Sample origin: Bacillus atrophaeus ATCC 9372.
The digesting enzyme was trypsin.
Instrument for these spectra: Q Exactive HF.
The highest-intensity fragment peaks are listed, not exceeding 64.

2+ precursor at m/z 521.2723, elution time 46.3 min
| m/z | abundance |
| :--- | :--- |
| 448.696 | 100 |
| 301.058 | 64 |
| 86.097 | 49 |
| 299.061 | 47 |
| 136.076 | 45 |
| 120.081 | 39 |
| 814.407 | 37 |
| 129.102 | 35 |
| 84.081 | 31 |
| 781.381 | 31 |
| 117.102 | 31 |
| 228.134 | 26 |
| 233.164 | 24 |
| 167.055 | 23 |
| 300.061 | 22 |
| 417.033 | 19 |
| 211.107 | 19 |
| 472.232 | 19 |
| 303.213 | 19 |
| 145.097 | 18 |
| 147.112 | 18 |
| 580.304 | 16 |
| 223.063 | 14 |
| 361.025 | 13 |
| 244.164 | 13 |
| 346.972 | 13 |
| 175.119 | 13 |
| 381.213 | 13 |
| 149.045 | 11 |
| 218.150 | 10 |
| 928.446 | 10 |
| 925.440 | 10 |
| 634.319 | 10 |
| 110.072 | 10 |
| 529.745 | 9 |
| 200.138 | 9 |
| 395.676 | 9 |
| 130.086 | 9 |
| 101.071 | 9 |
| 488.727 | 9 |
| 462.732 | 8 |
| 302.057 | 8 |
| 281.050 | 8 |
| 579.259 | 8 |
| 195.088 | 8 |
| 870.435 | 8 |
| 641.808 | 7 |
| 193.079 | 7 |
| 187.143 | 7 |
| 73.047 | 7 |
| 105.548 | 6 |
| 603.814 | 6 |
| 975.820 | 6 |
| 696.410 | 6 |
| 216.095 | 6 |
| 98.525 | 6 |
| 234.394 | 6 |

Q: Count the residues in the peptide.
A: Length: 10 residues.

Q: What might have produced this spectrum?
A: VQSFGAAYAK (prob. 99%)

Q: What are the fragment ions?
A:
* 136.076 = immonium Y
* 120.081 = immonium F
* 814.407 = y8
* 129.102 = y1-H2O
* 84.081 = immonium K-NH3
* 228.134 = b2
* 211.107 = b2-NH3
* 147.112 = y1
* 580.304 = y6
* 381.213 = y3
* 218.150 = y2
* 925.440 = y9-NH3
* 200.138 = a2
* 130.086 = y1-NH3
* 101.071 = immonium Q
* 462.732 = y9-H2O^2